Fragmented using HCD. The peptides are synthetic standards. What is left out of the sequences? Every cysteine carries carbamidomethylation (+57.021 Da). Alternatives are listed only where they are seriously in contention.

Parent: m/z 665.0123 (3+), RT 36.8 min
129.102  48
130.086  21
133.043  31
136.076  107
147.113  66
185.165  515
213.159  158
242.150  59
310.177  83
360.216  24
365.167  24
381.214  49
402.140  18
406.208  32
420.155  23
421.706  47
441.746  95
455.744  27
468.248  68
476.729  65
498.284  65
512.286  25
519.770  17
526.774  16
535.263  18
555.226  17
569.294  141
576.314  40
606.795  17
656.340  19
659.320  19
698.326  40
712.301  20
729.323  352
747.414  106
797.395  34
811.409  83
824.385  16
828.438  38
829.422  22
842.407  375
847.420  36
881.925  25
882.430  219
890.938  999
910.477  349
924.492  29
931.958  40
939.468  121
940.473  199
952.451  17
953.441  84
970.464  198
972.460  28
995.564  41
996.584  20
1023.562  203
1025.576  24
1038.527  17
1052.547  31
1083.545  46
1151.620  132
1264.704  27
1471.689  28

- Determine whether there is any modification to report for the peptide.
  Nope.

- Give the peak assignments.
  y1-H2O: 129.102
y1-NH3: 130.086
imm C(cam): 133.043
imm Y: 136.076
y1: 147.113
a2: 185.165
b2: 213.159
internal-LQ: 242.150
y2: 310.177
y6++: 365.167
y3: 381.214
internal-CTSA: 420.155
y7++: 421.706
b8++: 455.744
y4: 468.248
y8-H2O++: 476.729
b9++: 512.286
y5: 569.294
b10++: 576.314
y6-NH3: 712.301
y6: 729.323
b7: 747.414
y7: 842.407
y14++: 847.420
y15-H2O++: 881.925
y15-NH3++: 882.430
y15++: 890.938
b8: 910.477
y16-NH3++: 931.958
y16++: 940.473
y8-H2O: 952.451
y8-NH3: 953.441
y8: 970.464
a9: 995.564
b9: 1023.562
y9: 1083.545
b10: 1151.620
b11: 1264.704

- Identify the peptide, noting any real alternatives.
  1. LVSGRAYYLQLCTSAYK (99%)